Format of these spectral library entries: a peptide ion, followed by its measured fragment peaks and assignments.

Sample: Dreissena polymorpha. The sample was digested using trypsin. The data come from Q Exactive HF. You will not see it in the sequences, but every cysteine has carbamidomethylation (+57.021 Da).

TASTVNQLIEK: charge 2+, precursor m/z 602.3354
pk 1031.583 246 y9
pk 1020.516 58
pk 961.488 47
pk 944.537 137 y8
pk 903.488 290
pk 860.486 44
pk 843.488 206 y7
pk 802.437 294
pk 767.851 79
pk 747.397 55
pk 744.426 327 y6
pk 730.380 51
pk 715.410 74
pk 710.817 138
pk 655.304 47
pk 620.313 166
pk 619.308 141
pk 552.311 50
pk 504.274 154
pk 502.324 43 y4
pk 487.299 884
pk 452.247 70
pk 389.239 75 y3
pk 356.193 58 internal NQL
pk 343.159 60 b4-H2O
pk 284.161 50
pk 282.181 68
pk 276.156 169 y2
pk 260.125 54 b3
pk 258.144 168 y2-H2O
pk 243.109 172
pk 242.114 51 b3-H2O
pk 240.134 57
pk 226.119 237
pk 215.139 150
pk 201.123 167
pk 189.087 74
pk 187.144 199
pk 187.107 173
pk 183.113 41
pk 175.119 432
pk 173.128 214
pk 173.092 558 b2
pk 171.113 415
pk 171.077 145
pk 161.092 56
pk 159.113 59
pk 147.113 274 y1
pk 145.097 866 a2
pk 143.118 416
pk 143.081 48
pk 136.075 171
pk 133.043 54
pk 130.086 137 y1-NH3
pk 129.102 1000 y1-H2O
pk 129.066 45
pk 120.081 229
pk 115.087 72
pk 110.071 468
pk 102.055 65 imm E
pk 101.071 234 imm Q
pk 86.097 802 imm L/I
pk 84.081 540 imm K-NH3
pk 84.045 153 imm E-H2O
Estimated probability: 0.99

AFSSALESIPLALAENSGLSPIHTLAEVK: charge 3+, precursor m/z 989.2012
pk 2060.158 355
pk 1849.988 141 y18
pk 1780.935 172
pk 1778.955 302 y17
pk 1665.878 672 y16
pk 1648.854 122 y16-NH3
pk 1594.843 498 y15
pk 1577.822 132 y15-NH3
pk 1465.806 545 y14
pk 1448.751 134
pk 1351.752 396 y13
pk 1264.729 450 y12
pk 1207.706 143 y11
pk 1094.621 650 y10
pk 1030.572 1000 y20++
pk 1022.062 225 y20-NH3++
pk 1021.560 146 y20-H2O++
pk 1007.589 702 y9
pk 966.527 122
pk 925.505 152 y18++
pk 908.488 153
pk 890.487 134
pk 797.453 466 y7
pk 796.416 124
pk 775.357 175 b8-H2O
pk 660.396 263 y6
pk 628.310 179
pk 595.344 235 internal PLALAE
pk 577.298 124 b6
pk 559.346 131 y5
pk 557.259 138
pk 541.274 129
pk 488.243 170
pk 470.223 165
pk 466.301 287 internal PLALA
pk 464.286 170
pk 464.214 228 b5
pk 446.262 242 y4
pk 446.201 311 b5-H2O
pk 436.220 160 a5
pk 428.197 196
pk 412.220 148
pk 401.206 201 internal SALE
pk 395.264 485 internal IPLA
pk 383.191 199
pk 375.165 273 b4-H2O
pk 367.271 232
pk 357.155 160
pk 353.218 124
pk 341.182 116
pk 330.172 169
pk 314.171 116 internal ALE
pk 312.155 232
pk 306.146 243 b3
pk 299.133 172
pk 288.135 178 b3-H2O
pk 282.181 892 internal PLA
pk 254.149 140
pk 246.182 206 y2
pk 246.108 172 internal SSA
pk 243.134 156 internal LE
pk 228.098 368 internal SSA-H2O
pk 219.113 597 b2
pk 211.144 437 internal IP
Estimated probability: 0.99